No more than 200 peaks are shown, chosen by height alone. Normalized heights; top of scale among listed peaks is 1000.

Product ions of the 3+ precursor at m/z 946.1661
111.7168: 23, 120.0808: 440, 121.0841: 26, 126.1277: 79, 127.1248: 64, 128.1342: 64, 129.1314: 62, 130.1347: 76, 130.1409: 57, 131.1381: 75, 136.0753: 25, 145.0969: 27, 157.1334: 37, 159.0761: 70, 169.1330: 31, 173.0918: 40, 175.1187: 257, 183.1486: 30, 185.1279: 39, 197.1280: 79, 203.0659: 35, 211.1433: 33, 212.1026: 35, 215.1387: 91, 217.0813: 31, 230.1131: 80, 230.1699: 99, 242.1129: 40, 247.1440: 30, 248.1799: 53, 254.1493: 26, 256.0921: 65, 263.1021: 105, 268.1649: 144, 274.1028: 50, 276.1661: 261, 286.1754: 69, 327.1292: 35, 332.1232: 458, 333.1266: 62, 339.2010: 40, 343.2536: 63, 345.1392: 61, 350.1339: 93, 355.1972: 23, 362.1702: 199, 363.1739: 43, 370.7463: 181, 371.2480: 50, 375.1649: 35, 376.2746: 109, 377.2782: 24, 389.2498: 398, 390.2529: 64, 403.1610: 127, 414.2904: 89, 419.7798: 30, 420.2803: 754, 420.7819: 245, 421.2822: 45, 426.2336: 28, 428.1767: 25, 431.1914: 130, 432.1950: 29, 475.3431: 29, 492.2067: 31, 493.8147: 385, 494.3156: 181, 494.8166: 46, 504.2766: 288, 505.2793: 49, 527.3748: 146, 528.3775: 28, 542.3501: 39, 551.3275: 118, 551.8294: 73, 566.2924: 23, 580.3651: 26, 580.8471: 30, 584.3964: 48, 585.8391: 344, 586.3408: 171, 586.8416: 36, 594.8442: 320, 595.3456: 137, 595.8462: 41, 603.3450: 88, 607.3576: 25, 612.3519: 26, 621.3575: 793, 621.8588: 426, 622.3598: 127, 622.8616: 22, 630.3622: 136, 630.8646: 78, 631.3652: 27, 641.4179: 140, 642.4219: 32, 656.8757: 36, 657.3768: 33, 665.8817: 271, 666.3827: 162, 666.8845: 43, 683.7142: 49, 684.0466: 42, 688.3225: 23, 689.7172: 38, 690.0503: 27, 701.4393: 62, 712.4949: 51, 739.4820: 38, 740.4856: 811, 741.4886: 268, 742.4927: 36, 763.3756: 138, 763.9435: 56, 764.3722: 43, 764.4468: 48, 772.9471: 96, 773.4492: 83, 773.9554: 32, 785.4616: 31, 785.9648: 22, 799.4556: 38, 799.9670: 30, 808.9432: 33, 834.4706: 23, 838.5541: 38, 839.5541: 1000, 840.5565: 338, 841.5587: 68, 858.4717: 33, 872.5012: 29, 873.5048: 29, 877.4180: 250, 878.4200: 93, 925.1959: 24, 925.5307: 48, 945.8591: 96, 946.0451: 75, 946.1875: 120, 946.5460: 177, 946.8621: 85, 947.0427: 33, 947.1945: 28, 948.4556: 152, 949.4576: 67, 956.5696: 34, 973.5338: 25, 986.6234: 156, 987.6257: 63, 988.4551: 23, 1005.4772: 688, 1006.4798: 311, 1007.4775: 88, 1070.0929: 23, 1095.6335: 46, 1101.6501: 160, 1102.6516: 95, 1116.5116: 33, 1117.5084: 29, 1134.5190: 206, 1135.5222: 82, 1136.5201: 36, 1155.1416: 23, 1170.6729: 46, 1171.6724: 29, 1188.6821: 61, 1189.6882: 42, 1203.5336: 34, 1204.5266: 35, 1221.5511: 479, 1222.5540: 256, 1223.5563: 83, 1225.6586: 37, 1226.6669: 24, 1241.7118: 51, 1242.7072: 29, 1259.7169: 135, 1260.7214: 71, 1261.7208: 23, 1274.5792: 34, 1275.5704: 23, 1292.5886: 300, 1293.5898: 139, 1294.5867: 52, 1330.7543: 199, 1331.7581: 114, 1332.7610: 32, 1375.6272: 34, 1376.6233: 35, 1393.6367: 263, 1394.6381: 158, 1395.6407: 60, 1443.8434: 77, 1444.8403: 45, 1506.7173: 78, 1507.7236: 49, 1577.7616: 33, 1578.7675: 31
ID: (tmt)-LALGGVVFDSAALTASEGANC(cam)VDLTR
Estimated probability: 0.99
Elemental formula: C119[13C]4H203N32[15N]O41S
Precursor error: +4.4 ppm
Explained intensity: 62%
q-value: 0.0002
Protein: DNA-binding response regulator (DQK91_09430, A0A6P1ZGI1)
Position in protein: 133-158
Fragment assignments: 120.0808 immonium F; 121.0841 immonium F M+1; 126.1277 reporter; 127.1248 reporter; 128.1342 reporter; 129.1314 reporter; 130.1347 reporter; 130.1409 reporter; 131.1381 reporter; 145.0969 int. TA-CO; 157.1334 int. AL-CO; 159.0761 int. SA; 173.0918 int. TA; 175.1187 y1; 185.1279 int. AL; 197.1280 int. LT-H2O; 203.0659 int. DS; 212.1026 int. SAA-H2O; 215.1387 int. LT; 217.0813 int. SE; 230.1131 int. SAA; 230.1699 tag ion; 247.1440 int. VF; 256.0921 int. DSA-H2O; 263.1021 int. FD; 268.1649 int. ALT-H2O; 274.1028 int. DSA; 276.1661 y2; 286.1754 int. ALT; 332.1232 int. FDS-H2O; 333.1266 int. FDS-H2O M+1; 343.2536 b1; 345.1392 int. DSAA; 350.1339 int. FDS; 362.1702 int. VFD; 363.1739 int. VFD M+1; 389.2498 y3; 390.2529 y3 M+1; 414.2904 b2; 504.2766 y4; 505.2793 y4 M+1; 527.3748 b3; 528.3775 b3 M+1; 584.3964 b4; 603.3450 y5; 641.4179 b5; 642.4219 b5 M+1; 688.3225 y13-H2O 2+; 712.4949 a6; 740.4856 b6; 741.4886 b6 M+1; 742.4927 b6 M+2; 763.3756 y6; 764.3722 y6 M+1; 839.5541 b7; 840.5565 b7 M+1; 841.5587 b7 M+2; 877.4180 y7; 878.4200 y7 M+1; 948.4556 y8; 949.4576 y8 M+1; 986.6234 b8; 987.6257 b8 M+1; 988.4551 y9-NH3; 1005.4772 y9; 1006.4798 y9 M+1; 1007.4775 y9 M+2; 1101.6501 b9; 1102.6516 b9 M+1; 1116.5116 y10-H2O; 1117.5084 y10-H2O M+1; 1134.5190 y10; 1135.5222 y10 M+1; 1136.5201 y10 M+2; 1170.6729 b10-H2O; 1171.6724 b10-H2O M+1; 1188.6821 b10; 1189.6882 b10 M+1; 1203.5336 y11-H2O; 1204.5266 y11-NH3; 1221.5511 y11; 1222.5540 y11 M+1; 1223.5563 y11 M+2; 1241.7118 b11-H2O; 1242.7072 b11-H2O M+1; 1259.7169 b11; 1260.7214 b11 M+1; 1261.7208 b11 M+2; 1274.5792 y12-H2O; 1292.5886 y12; 1293.5898 y12 M+1; 1294.5867 y12 M+2; 1330.7543 b12; 1331.7581 b12 M+1; 1332.7610 b12 M+2; 1375.6272 y13-H2O; 1376.6233 y13-H2O M+1; 1393.6367 y13; 1394.6381 y13 M+1; 1395.6407 y13 M+2; 1443.8434 b13; 1444.8403 b13 M+1; 1506.7173 y14; 1507.7236 y14 M+1; 1577.7616 y15; 1578.7675 y15 M+1

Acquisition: The sample was obtained from Oceanidesulfovibrio marinus. Recorded for this sample: run type: fraction series; strain: CS1; material: cells. The peptides result from digestion with trypsin. Precursors were fragmented using HCD; instrument: Q Exactive Plus.